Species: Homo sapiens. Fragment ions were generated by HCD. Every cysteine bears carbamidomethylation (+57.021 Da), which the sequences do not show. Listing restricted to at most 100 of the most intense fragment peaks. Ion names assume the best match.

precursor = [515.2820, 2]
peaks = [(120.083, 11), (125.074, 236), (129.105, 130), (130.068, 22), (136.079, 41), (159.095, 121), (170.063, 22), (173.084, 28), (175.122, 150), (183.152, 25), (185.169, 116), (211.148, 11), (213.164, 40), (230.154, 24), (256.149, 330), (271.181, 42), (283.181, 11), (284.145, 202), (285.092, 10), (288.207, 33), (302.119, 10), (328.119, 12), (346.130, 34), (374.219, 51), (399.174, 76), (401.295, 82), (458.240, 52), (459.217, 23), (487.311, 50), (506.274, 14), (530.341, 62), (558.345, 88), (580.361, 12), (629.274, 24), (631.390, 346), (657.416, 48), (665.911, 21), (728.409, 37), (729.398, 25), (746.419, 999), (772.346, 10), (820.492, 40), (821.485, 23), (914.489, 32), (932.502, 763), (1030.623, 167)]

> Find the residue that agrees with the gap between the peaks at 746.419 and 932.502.
A gap of 186.083 fits tryptophan (W), residue mass 186.079.

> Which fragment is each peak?
y1: 175.122
y5: 631.390
y6: 746.419
y7: 932.502
b3: 399.174
y6-H2O: 728.409
y6-NH3: 729.398
y7-H2O: 914.489
y7-NH3++: 458.240
a2: 256.149
precursor-H2O++: 506.274
W immonium: 159.095

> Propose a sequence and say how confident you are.
PWN[Deamidated]TRAKR (0.85)

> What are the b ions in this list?
b3.